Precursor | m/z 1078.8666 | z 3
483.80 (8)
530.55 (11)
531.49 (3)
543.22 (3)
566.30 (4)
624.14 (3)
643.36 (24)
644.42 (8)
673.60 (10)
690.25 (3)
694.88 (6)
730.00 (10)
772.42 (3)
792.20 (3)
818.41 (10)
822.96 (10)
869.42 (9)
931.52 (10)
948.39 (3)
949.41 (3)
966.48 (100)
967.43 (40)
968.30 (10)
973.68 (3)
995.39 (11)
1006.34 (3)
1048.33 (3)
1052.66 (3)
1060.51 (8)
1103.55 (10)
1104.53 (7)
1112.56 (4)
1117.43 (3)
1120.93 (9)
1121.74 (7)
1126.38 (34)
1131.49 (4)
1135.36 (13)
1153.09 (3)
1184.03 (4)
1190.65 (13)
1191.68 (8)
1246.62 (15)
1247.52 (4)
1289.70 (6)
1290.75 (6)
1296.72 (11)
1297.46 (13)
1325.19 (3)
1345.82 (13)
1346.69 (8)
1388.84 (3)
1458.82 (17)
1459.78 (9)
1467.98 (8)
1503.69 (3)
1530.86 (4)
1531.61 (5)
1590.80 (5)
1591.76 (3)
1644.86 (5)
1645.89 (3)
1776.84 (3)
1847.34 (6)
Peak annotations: 643.36 is y5, 772.42 is y6 +E, 869.42 is y7 +P, 966.48 is y8 +P, 483.80 is y8 2+, 1103.55 is y9 +H, 1190.65 is y10 +S, 1289.70 is y11 +V, 1388.84 is y12 +V, 694.88 is y12 2+, 1503.69 is y13 +D, 1590.80 is y14 +S, 1776.84 is y15 +W, 995.39 is y17 2+ +VL, 1052.66 is y18 2+ +D, 1467.98 is y25 2+, 690.25 is b4, 818.41 is b5 +Q, 931.52 is b6 +L, 1060.51 is b7 +E, 1131.49 is b8 +A, 1246.62 is b9 +D, 1345.82 is b10 +V, 673.60 is b10 2+, 730.00 is b11 2+ +L, 1644.86 is b12 +W, 822.96 is b12 2+, 973.68 is b15 2+ +SDV, 1135.36 is b18 2+ +VSH, 1296.72 is b21 2+ +PPE, 1325.19 is b22 2+ +G, 1530.86 is b25 2+ +PWQ, 948.39 is y8-H2O, 949.41 is y8-NH3, 1126.38 is b18-H2O 2+, 1458.82 is b11 or y25-H2O 2+, 644.42 is y5 isotope, 967.43 is y8 isotope, 1104.53 is y9 isotope, 1191.68 is y10 isotope, 1247.52 is b9 isotope, 1290.75 is y11 isotope, 1346.69 is b10 isotope, 1591.76 is y14 isotope, 1645.89 is b12 isotope
Call: (+229.16)-ATQC(+57.02)QLEADVLWSDVVSHPPEGPWQR
Conf.: 0.99
Close rivals: -
PTMs: a TMT 6/10/11-plex tag on the N-terminus and carbamidomethylation on C4; Chemical formula: C140[13C]4H217N38[15N]O44S; Error: +0.4 ppm; Share of listed intensity explained: 82%; Bonds covered: 21 of 25; Protein's organism: Homo sapiens; Order not fixed by the main ion series: T2-C4, P23-Q25

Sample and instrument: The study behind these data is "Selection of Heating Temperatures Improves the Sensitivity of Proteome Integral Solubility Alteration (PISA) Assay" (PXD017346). Sample source (organism): Homo sapiens. Sample conditions: material: cell line lysate. The protease here was trypsin. Which instrument and fragmentation? Orbitrap Fusion and CID. Fragments were measured at unit resolution, so match them within 0.5 m/z.